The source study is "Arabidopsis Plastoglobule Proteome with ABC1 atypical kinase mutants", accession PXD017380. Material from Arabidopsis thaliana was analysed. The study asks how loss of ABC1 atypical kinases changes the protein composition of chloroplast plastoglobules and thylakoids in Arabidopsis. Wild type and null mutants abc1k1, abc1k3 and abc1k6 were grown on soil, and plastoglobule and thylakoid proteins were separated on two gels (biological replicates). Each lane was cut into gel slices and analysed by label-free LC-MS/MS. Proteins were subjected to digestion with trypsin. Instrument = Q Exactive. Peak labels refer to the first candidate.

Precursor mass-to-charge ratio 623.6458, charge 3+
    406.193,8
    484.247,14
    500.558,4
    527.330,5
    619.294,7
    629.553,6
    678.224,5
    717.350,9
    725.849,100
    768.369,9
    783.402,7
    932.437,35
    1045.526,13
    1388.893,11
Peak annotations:
| m/z | ion |
|---|---|
| 619.294 | y5 |
| 717.350 | y13-NH3++ |
| 725.849 | y13++ |
| 932.437 | y8 |
| 1045.526 | y9 |
Interpretation: SFAIPGNHLGQQSHGYR
Confidence: good
Modified residues: none; Formula: C82H121N27O24; Intensity explained: 71%; Bond coverage: 4 of 16; Observed mass: 1867.916 Da; Residues the ladder does not order: S1-I4, P5-H8, G10-Q12, S13-R17